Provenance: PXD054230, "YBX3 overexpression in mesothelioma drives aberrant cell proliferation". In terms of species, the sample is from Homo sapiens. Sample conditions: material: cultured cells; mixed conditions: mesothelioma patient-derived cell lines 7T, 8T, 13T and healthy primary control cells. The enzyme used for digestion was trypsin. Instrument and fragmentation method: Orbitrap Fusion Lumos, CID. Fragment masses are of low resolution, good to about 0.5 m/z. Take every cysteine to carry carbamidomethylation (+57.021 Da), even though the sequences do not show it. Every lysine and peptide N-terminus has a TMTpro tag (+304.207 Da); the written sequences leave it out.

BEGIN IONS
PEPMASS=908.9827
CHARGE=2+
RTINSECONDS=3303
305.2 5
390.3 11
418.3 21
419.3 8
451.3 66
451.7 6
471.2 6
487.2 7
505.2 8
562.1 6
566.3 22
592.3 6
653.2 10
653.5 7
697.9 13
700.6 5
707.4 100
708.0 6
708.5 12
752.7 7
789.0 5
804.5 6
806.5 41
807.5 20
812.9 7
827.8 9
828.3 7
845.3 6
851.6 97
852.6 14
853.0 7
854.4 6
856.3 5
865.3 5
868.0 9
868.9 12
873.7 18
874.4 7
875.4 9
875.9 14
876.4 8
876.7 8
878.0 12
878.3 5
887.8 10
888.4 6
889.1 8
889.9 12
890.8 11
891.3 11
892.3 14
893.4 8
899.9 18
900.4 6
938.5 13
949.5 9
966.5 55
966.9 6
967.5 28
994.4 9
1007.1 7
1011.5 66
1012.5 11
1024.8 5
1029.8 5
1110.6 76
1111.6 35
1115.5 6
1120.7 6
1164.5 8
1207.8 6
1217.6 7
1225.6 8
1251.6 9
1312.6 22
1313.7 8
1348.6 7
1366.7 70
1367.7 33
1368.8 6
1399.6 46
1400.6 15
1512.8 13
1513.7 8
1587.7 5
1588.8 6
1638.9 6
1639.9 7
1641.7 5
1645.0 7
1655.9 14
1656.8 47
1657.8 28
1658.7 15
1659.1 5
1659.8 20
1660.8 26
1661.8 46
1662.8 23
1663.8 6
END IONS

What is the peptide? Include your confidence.
1. LSSDVCPTSDK - confident

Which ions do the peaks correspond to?
451.3 is y1, 566.3 is y2, 653.5 is y3, 851.6 is y5, 1011.5 is y6, 1110.6 is y7, 1225.6 is y8, 1312.6 is y9, 1399.6 is y10, 700.6 is y10 2+, 418.3 is b1, 505.2 is b2, 592.3 is b3, 707.4 is b4, 806.5 is b5, 966.5 is b6, 1164.5 is b8, 1251.6 is b9, 1366.7 is b10, 994.4 is y6-NH3, 1348.6 is b10-H2O, 390.3 is a1, 938.5 is a6, 899.9 is prec-H2O 2+, 419.3 is b1 isotope, 807.5 is b5 isotope, 852.6 is y5 isotope, 1012.5 is y6 isotope, 1111.6 is y7 isotope, 1313.7 is y9 isotope, 1367.7 is b10 isotope, 1400.6 is y10 isotope